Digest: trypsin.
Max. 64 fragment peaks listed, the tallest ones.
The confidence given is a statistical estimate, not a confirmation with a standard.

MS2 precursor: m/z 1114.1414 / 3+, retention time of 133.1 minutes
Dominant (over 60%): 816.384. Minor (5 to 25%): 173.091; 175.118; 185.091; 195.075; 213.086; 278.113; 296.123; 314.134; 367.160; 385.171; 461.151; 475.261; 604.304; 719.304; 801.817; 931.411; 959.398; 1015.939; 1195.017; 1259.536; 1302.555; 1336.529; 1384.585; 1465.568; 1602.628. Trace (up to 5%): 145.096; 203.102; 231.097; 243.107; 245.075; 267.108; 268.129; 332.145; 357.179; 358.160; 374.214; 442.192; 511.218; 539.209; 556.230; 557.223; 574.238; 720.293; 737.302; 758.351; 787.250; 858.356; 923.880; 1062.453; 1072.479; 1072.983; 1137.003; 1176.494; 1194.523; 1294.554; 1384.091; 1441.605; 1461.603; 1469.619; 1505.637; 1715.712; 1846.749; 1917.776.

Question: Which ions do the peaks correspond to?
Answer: 816.384 [y7]; 604.304 [y5]; 314.134 [b3-H2O]; 1602.628 [y13]; 1465.568 [y12]; 1336.529 [y11]; 278.113 [int(NY)]; 213.086 [b2-H2O]; 1302.555 [y22^2+]; 475.261 [y4]; 385.171 [b4-H2O]; 959.398 [y16^2+]; 801.817 [y13^2+]; 1384.585 [y23^2+ 13C]; 931.411 [y8]; 719.304 [b7-H2O]; 1015.939 [y17^2+]; 1195.017 [y20^2+ 13C]; 175.118 [y1]; 461.151 [int(SEDE)]; 173.091 [int(TA)]; 556.230 [b6-H2O]; 1072.983 [y18^2+ 13C]; 557.223 [b6-NH3]; 1917.776 [y16]; 1715.712 [y14]; 203.102 [a2]; 1469.619 [y25^2+]; 442.192 [b5-H2O]; 1176.494 [y10]; 1062.453 [y9]; 1194.523 [y20^2+]; 1846.749 [y15]; 243.107 [int(AGN)]; 145.096 [int(TA-CO)]; 923.880 [y15^2+]; 332.145 [b3]; 358.160 [int(DEI)]; 231.097 [b2]; 1384.091 [y23^2+]; 245.075 [int(ED)]; 267.108 [int(HE)]; 858.356 [y14^2+]; 1072.479 [y18^2+]; 1137.003 [y19^2+]; 737.302 [b7]; 374.214 [y3]

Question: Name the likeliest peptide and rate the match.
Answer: ETTAGNYSEDEIIAMLHEC(+57.02)NMDPDETAQR
Assignment confidence: very strong

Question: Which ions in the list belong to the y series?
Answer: y1, y3, y4, y5, y7, y8, y9, y10, y11, y12, y13, y14, y15, y16, y17, y18, y19, y20, y22, y23 and y25.

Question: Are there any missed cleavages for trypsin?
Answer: None were missed.